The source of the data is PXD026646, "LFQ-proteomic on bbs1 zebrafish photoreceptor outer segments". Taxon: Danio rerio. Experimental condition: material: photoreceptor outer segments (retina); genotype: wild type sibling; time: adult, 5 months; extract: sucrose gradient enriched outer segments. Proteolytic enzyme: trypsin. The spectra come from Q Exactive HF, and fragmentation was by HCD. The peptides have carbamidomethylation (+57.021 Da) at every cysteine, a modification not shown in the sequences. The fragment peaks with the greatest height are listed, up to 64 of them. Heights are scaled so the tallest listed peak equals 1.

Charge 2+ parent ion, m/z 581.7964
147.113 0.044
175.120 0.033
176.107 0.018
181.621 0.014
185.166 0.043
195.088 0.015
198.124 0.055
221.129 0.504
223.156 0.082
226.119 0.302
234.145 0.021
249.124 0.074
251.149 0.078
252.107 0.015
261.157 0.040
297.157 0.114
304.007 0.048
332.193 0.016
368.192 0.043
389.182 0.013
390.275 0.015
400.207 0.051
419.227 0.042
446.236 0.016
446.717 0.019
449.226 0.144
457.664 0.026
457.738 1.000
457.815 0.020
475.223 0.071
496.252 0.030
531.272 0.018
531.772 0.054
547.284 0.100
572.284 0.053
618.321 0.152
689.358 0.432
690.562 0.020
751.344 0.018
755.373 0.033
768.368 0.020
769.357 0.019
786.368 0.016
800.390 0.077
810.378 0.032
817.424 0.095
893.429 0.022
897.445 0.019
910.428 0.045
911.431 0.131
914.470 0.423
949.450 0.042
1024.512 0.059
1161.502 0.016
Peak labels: 147.113 = y1 +K | 261.157 = y2 +N | 332.193 = y3 +A | 419.227 = y4 +S | 547.284 = y6 +GA | 618.321 = y7 +A | 689.358 = y8 +A | 817.424 = y9 +Q | 914.470 = y10 +P | 457.738 = y10 2+ | 531.272 = y11 2+ +F | 249.124 = b2 +TF | 800.390 = y9-NH3 | 400.207 = y9-H2O 2+ | 897.445 = y10-NH3 | 449.226 = y10-NH3 2+ | 221.129 = a2 | 198.124 = internal PQ-CO | 226.119 = internal PQ | 297.157 = internal PQA | 368.192 = internal PQAA | 496.252 = internal PQAAGA
Ranking: {"TFPQAAGASANK": "confident"}
Elemental formula: C50H79N15O17
Intensity explained: 77%
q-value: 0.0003
Protein: Acyl-protein thioesterase 2 isoform X1 (lypla2, A0AC58HXN1)